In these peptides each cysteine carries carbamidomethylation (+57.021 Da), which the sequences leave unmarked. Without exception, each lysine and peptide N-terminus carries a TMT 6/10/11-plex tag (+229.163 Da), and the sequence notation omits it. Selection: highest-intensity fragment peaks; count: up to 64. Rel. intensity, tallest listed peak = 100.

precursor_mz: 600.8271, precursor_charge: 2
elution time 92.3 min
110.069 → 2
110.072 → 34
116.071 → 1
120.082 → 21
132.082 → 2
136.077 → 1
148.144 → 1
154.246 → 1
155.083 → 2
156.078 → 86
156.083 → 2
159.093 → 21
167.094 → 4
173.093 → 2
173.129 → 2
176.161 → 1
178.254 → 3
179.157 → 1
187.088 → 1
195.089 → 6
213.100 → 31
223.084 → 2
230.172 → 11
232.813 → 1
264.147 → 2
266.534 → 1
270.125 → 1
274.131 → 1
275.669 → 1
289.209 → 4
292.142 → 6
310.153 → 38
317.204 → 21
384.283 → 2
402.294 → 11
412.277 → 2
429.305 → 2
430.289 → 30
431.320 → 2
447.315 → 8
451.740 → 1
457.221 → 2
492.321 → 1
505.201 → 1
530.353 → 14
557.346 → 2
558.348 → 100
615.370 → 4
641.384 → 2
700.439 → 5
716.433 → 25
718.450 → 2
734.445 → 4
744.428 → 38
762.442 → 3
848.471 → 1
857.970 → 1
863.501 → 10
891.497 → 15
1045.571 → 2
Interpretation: SIQWFPGH
Match confidence: 0.99
Modifications: only the fixed ones
Calculated monoisotopic mass: 1199.6290 Da
Error: +8.8 ppm
Matched intensity: 88%
Backbone bonds with an ion: 7 of 7
Protein: Ribosome biogenesis GTPase A (Dhaf_3753, B8FRK9)
Protein positions: 2-9
Taxon: Desulfitobacterium hafniense
Residues whose order the peaks leave open: none
Peaks accounted for:
110.069 → 2 ?
110.072 → 34 immonium H
116.071 → 1 ?
120.082 → 21 immonium F
132.082 → 2 ?
136.077 → 1 ?
148.144 → 1 ?
154.246 → 1 ?
155.083 → 2 internal PG
156.078 → 86 y1+
156.083 → 2 ?
159.093 → 21 immonium W
167.094 → 4 ?
173.093 → 2 ?
173.129 → 2 ?
176.161 → 1 ?
178.254 → 3 ?
179.157 → 1 ?
187.088 → 1 ?
195.089 → 6 y2-H2O+
213.100 → 31 y2+
223.084 → 2 ?
230.172 → 11 cleaved tag
232.813 → 1 ?
264.147 → 2 ?
266.534 → 1 ?
270.125 → 1 ?
274.131 → 1 ?
275.669 → 1 ?
289.209 → 4 a1+
292.142 → 6 y3-H2O+
310.153 → 38 y3+
317.204 → 21 b1+
384.283 → 2 ?
402.294 → 11 a2+
412.277 → 2 b2-H2O+
429.305 → 2 ?
430.289 → 30 b2+
431.320 → 2 ?
447.315 → 8 ?
451.740 → 1 ?
457.221 → 2 y4+
492.321 → 1 ?
505.201 → 1 ?
530.353 → 14 a3+
557.346 → 2 ?
558.348 → 100 b3+
615.370 → 4 ?
641.384 → 2 ?
700.439 → 5 ?
716.433 → 25 a4+
718.450 → 2 ?
734.445 → 4 ?
744.428 → 38 b4+
762.442 → 3 ?
848.471 → 1 ?
857.970 → 1 ?
863.501 → 10 a5+
891.497 → 15 b5+
1045.571 → 2 b7+

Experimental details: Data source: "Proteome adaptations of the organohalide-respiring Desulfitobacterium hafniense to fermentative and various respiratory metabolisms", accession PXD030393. Source species: Desulfitobacterium hafniense DCB-2. Sample conditions: strain: DCB-2; material: cells; extract: OFF-Gel peptide fraction; fraction: 10. The protease used was trypsin. Run on Orbitrap Fusion Lumos, fragmented with HCD.